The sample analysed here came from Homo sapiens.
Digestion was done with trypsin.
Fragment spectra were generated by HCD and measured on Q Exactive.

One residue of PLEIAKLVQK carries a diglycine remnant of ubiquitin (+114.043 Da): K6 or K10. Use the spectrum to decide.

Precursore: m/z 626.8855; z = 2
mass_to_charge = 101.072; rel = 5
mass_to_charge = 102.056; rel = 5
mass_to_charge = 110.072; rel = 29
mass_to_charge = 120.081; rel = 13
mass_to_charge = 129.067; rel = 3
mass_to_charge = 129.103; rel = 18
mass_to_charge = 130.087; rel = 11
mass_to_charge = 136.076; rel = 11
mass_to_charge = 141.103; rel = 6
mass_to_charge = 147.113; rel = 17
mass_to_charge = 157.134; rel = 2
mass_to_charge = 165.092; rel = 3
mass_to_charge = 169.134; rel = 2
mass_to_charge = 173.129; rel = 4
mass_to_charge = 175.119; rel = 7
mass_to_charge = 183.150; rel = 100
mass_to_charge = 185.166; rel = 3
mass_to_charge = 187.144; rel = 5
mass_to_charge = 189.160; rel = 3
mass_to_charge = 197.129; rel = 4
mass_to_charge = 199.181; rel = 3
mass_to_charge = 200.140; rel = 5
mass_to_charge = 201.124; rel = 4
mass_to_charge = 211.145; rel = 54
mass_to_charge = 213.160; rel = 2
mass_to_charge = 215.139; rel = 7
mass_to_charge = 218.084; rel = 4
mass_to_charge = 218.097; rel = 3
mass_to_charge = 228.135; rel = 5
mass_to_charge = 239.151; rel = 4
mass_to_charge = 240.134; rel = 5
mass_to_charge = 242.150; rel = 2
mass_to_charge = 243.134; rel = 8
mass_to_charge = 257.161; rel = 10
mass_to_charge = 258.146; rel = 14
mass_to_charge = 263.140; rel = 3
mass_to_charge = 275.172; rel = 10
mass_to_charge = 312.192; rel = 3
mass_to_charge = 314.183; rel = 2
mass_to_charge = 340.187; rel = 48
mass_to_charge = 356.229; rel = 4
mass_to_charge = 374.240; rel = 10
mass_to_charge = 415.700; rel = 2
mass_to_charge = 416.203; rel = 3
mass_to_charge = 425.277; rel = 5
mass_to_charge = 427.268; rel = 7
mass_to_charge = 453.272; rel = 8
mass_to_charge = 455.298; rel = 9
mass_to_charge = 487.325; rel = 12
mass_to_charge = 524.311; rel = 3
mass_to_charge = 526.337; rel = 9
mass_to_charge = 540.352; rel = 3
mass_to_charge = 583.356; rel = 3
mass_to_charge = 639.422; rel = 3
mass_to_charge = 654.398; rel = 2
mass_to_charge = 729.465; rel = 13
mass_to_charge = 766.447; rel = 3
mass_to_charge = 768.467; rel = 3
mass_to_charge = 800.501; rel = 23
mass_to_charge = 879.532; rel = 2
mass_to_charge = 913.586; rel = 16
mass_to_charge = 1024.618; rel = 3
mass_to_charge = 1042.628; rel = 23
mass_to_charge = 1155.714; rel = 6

The residue carrying it is K6: PLEIAK(+114.04)LVQK. Agreement with y1 at 147.113, y2 at 275.172 and y4 at 487.325 is found for K6 but not for K10.

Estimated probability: 0.99
Identified fragments:
ion	m/z
immonium Q	101.07
immonium E	102.06
y1-H2O	129.10
y1-NH3	130.09
y1	147.11
a2	183.15
int LV-CO	185.17
int VQ-CO	200.14
b2	211.15
int LV	213.16
int LE-CO	215.14
int VQ	228.14
int LE	243.13
y2-H2O	257.16
y2-NH3	258.15
y2	275.17
a3	312.19
int AK(+114.04)	314.18
b3	340.19
y3-H2O	356.23
y3	374.24
a4	425.28
int IAK(+114.04)	427.27
b4	453.27
int K(+114.04)LV	455.30
y4	487.33
b5	524.31
int AK(+114.04)LV	526.34
int IAK(+114.04)L	540.35
int K(+114.04)LVQ	583.36
y5	729.47
b6	766.45
y6	800.50
b7	879.53
y7	913.59
y8-H2O	1024.62
y8	1042.63
y9	1155.71